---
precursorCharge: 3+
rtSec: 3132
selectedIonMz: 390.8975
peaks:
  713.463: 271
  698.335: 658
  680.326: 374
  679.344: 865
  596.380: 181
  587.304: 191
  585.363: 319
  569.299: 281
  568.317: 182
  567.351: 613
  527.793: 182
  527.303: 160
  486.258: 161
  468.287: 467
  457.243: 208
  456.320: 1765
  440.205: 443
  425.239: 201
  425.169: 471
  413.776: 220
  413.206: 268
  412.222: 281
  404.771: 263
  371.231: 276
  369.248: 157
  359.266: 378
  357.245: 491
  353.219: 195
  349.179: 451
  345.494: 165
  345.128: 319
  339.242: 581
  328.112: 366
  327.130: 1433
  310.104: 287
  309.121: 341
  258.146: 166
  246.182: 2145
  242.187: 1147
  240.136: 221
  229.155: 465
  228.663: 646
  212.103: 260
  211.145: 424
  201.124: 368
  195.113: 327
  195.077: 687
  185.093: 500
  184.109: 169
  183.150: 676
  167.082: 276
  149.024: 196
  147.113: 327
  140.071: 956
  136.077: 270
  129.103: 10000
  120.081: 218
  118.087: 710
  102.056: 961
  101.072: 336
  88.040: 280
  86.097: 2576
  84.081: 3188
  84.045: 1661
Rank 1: QTDLKEPLKV 0.99
PTMs: none
Formula: C52H91N13O17
Calculated monoisotopic mass: 1169.6656 Da
Precursor mass error: +4.3 ppm
Matched intensity: 50%
Bonds covered: 7 of 9
Source protein: Glia-derived nexin (SERPINE2, P07093)
Species: Homo sapiens
Fragment matches:
y1+ +V: 118.087
y2+ +K: 246.182
y3+ +L: 359.266
y4+ +P: 456.320
y4++: 228.663
y5+ +E: 585.363
y6+ +K: 713.463
y7++ +L: 413.776
b9++: 527.303
y2-NH3+: 229.155
y5-H2O+: 567.351
y7-H2O++: 404.771
b2-H2O+: 212.103
b3-H2O+: 327.130
b3-NH3+: 328.112
b5-H2O+: 568.317
b5-NH3+: 569.299
b6-NH3+: 698.335
b6-H2O++: 349.179
a1+: 101.072
internal PLK: 339.242
internal LKE-H2O: 353.219
internal LKE: 371.231
internal LKEP: 468.287
internal DLKE: 486.258
imm(E-H2O): 84.045
imm(K-NH3): 84.081
imm(L/I): 86.097
imm(D): 88.040
imm(E): 102.056

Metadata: Sample organism: Homo sapiens. Conditions of this sample: extract: MHC class I immunoprecipitated peptides. Take into account that no protease digestion was applied to these peptides. Source instrument: orbitrap.